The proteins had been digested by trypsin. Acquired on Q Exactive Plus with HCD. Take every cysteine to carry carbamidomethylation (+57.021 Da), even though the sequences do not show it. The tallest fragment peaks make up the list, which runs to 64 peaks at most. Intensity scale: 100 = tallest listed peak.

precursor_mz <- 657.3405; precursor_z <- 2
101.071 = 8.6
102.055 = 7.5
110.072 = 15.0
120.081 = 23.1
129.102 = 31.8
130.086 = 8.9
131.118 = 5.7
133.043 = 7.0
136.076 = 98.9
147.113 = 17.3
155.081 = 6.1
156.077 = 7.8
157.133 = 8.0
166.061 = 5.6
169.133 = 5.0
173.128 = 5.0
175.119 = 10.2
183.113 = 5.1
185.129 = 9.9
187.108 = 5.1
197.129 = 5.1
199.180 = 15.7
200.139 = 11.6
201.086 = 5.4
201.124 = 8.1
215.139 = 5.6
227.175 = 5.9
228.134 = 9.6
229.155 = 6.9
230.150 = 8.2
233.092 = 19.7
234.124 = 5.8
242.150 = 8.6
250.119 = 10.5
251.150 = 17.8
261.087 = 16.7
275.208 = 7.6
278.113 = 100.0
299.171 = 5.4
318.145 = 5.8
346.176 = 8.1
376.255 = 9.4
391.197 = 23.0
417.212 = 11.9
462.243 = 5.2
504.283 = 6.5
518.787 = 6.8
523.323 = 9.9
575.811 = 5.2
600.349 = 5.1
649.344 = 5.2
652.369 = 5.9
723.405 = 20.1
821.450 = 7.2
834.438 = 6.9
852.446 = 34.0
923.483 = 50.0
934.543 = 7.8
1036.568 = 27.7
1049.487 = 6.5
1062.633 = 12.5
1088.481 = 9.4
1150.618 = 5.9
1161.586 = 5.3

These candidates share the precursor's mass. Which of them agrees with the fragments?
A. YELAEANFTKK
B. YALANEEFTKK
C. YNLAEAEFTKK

C = YNLAEAEFTKK. A count of matched b and y ions gives 6 for A, 7 for B and 14 for C.

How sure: very strong
Interpreted peaks: {"y1": 147.113, "y2": 275.208, "y3": 376.255, "y4": 523.323, "y5": 652.369, "y6": 723.405, "y7": 852.446, "y8": 923.483, "y9": 1036.568, "y9^2": 518.787, "y10": 1150.618, "y10^2": 575.811, "b2": 278.113, "b3": 391.197, "y1-H2O": 129.102, "y1-NH3": 130.086, "y7-H2O": 834.438, "b2-NH3": 261.087, "a2": 250.119, "int LA-CO": 157.133, "int LA": 185.129, "int NL-CO": 200.139, "int AE": 201.086, "int NL": 228.134, "int TK": 230.150, "int NLA": 299.171, "immonium E": 102.055, "immonium F": 120.081, "immonium Y": 136.076}